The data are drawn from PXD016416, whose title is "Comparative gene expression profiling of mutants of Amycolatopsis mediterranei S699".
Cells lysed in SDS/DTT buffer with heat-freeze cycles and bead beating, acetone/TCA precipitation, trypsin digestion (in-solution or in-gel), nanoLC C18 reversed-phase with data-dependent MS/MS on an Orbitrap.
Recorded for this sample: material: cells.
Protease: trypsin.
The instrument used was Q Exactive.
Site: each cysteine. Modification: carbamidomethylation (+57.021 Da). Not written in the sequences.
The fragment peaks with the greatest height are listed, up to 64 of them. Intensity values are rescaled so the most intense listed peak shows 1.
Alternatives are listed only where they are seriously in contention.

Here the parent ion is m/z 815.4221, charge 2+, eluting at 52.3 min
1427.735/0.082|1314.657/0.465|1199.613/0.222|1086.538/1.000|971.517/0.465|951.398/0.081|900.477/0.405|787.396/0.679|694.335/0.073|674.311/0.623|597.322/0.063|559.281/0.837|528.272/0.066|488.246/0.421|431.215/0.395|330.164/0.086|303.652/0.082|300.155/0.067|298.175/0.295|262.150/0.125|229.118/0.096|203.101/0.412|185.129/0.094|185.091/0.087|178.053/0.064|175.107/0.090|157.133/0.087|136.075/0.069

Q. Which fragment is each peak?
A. 262.150: y2, 488.246: y4, 559.281: y5, 674.311: y6, 787.396: y7, 900.477: y8, 971.517: y9, 1086.538: y10, 1199.613: y11, 1314.657: y12, 1427.735: y13, 203.101: b2, 431.215: b4, 185.091: b2-H2O, 298.175: b3-H2O, 175.107: a2, 157.133: int AL-CO, 185.129: int AL, 229.118: int ID, 300.155: int IDA, 330.164: int TID

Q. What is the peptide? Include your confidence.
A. TTIDIDALLDAPESR (0.99)

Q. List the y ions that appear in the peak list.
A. y2, y4, y5, y6, y7, y8, y9, y10, y11, y12 and y13.